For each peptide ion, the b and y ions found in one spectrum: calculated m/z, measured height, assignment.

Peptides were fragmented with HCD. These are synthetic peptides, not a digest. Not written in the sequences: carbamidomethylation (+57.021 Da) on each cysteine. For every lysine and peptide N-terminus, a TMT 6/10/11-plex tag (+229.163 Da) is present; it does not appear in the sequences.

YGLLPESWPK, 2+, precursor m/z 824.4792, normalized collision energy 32
  [376.276, 6] [y1]
  [393.234, 17] [b1]
  [450.255, 16] [b2]
  [473.328, 100] [y2]
  [486.771, 1] [y6++]
  [563.339, 63] [b3]
  [659.408, 11] [y3]
  [676.423, 86] [b4]
  [746.440, 17] [y4]
  [773.476, 1] [b5]
  [875.482, 4] [y5]
  [902.518, 11] [b6]
  [972.535, 77] [y6]
  [989.551, 13] [b7]
  [1085.619, 12] [y7]
  [1175.630, 11] [b8]
  [1198.703, 2] [y8]
  [1255.725, 8] [y9]

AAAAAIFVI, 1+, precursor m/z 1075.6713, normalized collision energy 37
  [231.170, 2] [y2]
  [301.207, 18] [b1]
  [372.244, 33] [b2]
  [443.282, 48] [b3]
  [514.319, 78] [b4]
  [585.356, 100] [b5]
  [698.440, 30] [b6]
  [845.508, 11] [b7]
  [944.577, 1] [b8]

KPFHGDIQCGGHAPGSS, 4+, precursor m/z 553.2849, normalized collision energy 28
  [106.050, 33] [y1]
  [193.082, 14] [y2]
  [250.103, 3] [y3]
  [294.218, 3] [b1++]
  [342.548, 7] [b5+++]
  [347.156, 64] [y4]
  [380.890, 92] [b6+++]
  [415.167, 8] [y9++]
  [416.278, 6] [b3++]
  [418.193, 12] [y5]
  [418.585, 41] [b7+++]
  [461.271, 89] [b8+++]
  [479.196, 7] [y10++]
  [484.808, 18] [b4++]
  [514.615, 14] [b9+++]
  [533.622, 5] [b10+++]
  [552.629, 26] [b11+++]
  [570.832, 80] [b6++]
  [598.315, 82] [b12+++]
  [621.994, 100] [b13+++]
  [627.374, 60] [b7++]
  [669.295, 25] [y8]
  [673.353, 46] [b15+++]
  [691.403, 31] [b8++]
  [702.363, 30] [b16+++]
  [771.419, 4] [b9++]
  [828.440, 16] [b11++]
  [829.326, 37] [y9]
  [896.969, 4] [b12++]
  [932.488, 4] [b13++]
  [957.384, 7] [y10]

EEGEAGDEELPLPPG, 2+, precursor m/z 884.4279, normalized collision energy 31
  [173.092, 25] [y2]
  [270.145, 100] [y3]
  [359.213, 2] [b1]
  [480.282, 2] [y5]
  [488.255, 3] [b2]
  [674.319, 5] [b4]
  [745.357, 5] [b5]
  [802.378, 3] [b6]
  [917.405, 14] [b7]
  [1046.448, 5] [b8]
  [1175.490, 23] [b9]
  [1288.574, 24] [b10]
  [1385.627, 6] [b11]
  [1498.711, 16] [b12]
  [1595.764, 1] [b13]

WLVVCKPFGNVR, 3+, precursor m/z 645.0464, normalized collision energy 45
  [175.119, 82] [y1]
  [274.187, 12] [y2]
  [416.250, 100] [b1]
  [445.252, 18] [y4]
  [529.334, 100] [b2]
  [592.320, 9] [y5]
  [603.834, 5] [y8++]
  [622.883, 12] [b6++]
  [628.402, 72] [b3]
  [653.369, 5] [y9++]
  [689.373, 57] [y6]
  [702.903, 6] [y10++]
  [727.470, 28] [b4]
  [744.944, 2] [b8++]
  [759.445, 4] [y11++]
  [773.454, 9] [b9++]
  [887.501, 10] [b5]
  [1046.631, 7] [y7]
  [1206.661, 15] [y8]
  [1305.730, 14] [y9]
  [1404.798, 5] [y10]
  [1517.882, 4] [y11]

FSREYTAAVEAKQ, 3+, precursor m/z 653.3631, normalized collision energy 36
  [147.076, 20] [y1]
  [252.671, 1] [y2++]
  [288.189, 1] [y3++]
  [310.690, 19] [b3++]
  [352.711, 4] [y4++]
  [375.211, 16] [b4++]
  [377.239, 9] [b1]
  [456.742, 10] [b5++]
  [464.271, 5] [b2]
  [504.334, 57] [y2]
  [507.266, 22] [b6++]
  [542.785, 52] [b7++]
  [575.371, 89] [y3]
  [578.303, 100] [b8++]
  [605.337, 21] [y9++]
  [620.372, 4] [b3]
  [627.838, 48] [b9++]
  [692.359, 82] [b10++]
  [704.414, 98] [y4]
  [727.878, 27] [b11++]
  [749.414, 4] [b4]
  [791.425, 6] [y12++]
  [803.482, 37] [y5]
  [874.520, 25] [y6]
  [906.506, 5] [b12++]
  [945.557, 14] [y7]
  [1013.525, 3] [b6]
  [1046.604, 4] [y8]
  [1084.562, 8] [b7]
  [1155.600, 18] [b8]
  [1209.668, 5] [y9]
  [1254.668, 7] [b9]
  [1338.710, 2] [y10]
  [1383.711, 11] [b10]
  [1454.748, 4] [b11]

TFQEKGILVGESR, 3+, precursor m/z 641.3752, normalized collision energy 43
  [175.119, 39] [y1]
  [262.151, 100] [y2]
  [331.218, 26] [b1]
  [391.194, 2] [y3]
  [448.215, 14] [y4]
  [478.286, 14] [b2]
  [546.826, 8] [b5++]
  [547.283, 10] [y5]
  [575.337, 42] [b6++]
  [594.369, 9] [y9++]
  [606.345, 12] [b3]
  [631.879, 32] [b7++]
  [658.890, 2] [y10++]
  [660.367, 10] [y6]
  [688.421, 19] [b8++]
  [722.920, 4] [y11++]
  [735.387, 11] [b4]
  [737.955, 6] [b9++]
  [766.466, 4] [b10++]
  [773.452, 3] [y7]
  [796.454, 6] [y12++]
  [830.473, 13] [y8]
  [830.987, 2] [b11++]
  [874.503, 6] [b12++]
  [1187.731, 1] [y9]

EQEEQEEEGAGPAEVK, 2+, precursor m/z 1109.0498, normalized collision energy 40
  [359.213, 70] [b1]
  [376.276, 100] [y1]
  [475.344, 60] [y2]
  [487.271, 47] [b2]
  [604.387, 32] [y3]
  [616.314, 60] [b3]
  [745.357, 64] [b4]
  [772.477, 53] [y5]
  [829.498, 71] [y6]
  [873.415, 47] [b5]
  [900.535, 15] [y7]
  [957.557, 41] [y8]
  [1002.458, 62] [b6]
  [1086.599, 13] [y9]
  [1131.500, 45] [b7]
  [1215.642, 12] [y10]
  [1260.543, 37] [b8]
  [1317.564, 42] [b9]
  [1344.684, 10] [y11]
  [1388.601, 33] [b10]
  [1445.623, 27] [b11]
  [1472.743, 10] [y12]
  [1742.755, 7] [b14]

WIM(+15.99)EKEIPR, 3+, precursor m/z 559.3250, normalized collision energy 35
  [175.119, 87] [y1]
  [272.172, 78] [y2]
  [385.256, 100] [y3]
  [416.250, 67] [b1]
  [436.282, 63] [y5++]
  [500.803, 26] [y6++]
  [514.298, 26] [y4]
  [529.334, 50] [b2]
  [574.321, 7] [y7++]
  [581.838, 17] [b5++]
  [630.863, 13] [y8++]
  [646.360, 78] [b6++]
  [676.369, 7] [b3]
  [702.902, 33] [b7++]
  [751.428, 13] [b8++]
  [871.556, 4] [y5]
  [1000.599, 2] [y6]

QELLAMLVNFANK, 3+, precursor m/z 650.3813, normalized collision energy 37
  [120.081, 63] [Imm-F]
  [358.229, 4] [b1]
  [376.276, 20] [y1]
  [487.271, 11] [b2]
  [490.319, 44] [y2]
  [561.356, 55] [y3]
  [600.355, 21] [b3]
  [708.424, 21] [y4]
  [713.440, 30] [b4]
  [784.477, 100] [b5]
  [822.467, 33] [y5]
  [915.517, 81] [b6]
  [921.536, 8] [y6]
  [1028.601, 25] [b7]
  [1127.670, 5] [b8]
  [1241.713, 2] [b9]

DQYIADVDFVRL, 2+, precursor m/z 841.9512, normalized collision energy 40
  [288.203, 15] [y2]
  [345.197, 100] [b1]
  [387.271, 8] [y3]
  [473.256, 76] [b2]
  [534.340, 100] [y4]
  [636.319, 87] [b3]
  [649.367, 6] [y5]
  [748.435, 48] [y6]
  [749.403, 45] [b4]
  [776.404, 2] [b11++]
  [820.440, 19] [b5]
  [863.462, 6] [y7]
  [934.499, 17] [y8]
  [935.467, 55] [b6]
  [1034.536, 5] [b7]
  [1047.583, 6] [y9]
  [1149.562, 34] [b8]
  [1210.647, 5] [y10]
  [1296.631, 4] [b9]
  [1338.705, 8] [y11]
  [1395.699, 2] [b10]

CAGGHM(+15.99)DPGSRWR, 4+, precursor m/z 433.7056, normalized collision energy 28
  [356.674, 6] [b5++]
  [379.706, 100] [y6++]
  [390.201, 1] [b1]
  [430.191, 2] [b6++]
  [437.220, 1] [y7++]
  [487.705, 27] [b7++]
  [510.738, 2] [y8++]
  [518.259, 1] [b3]
  [575.281, 4] [b4]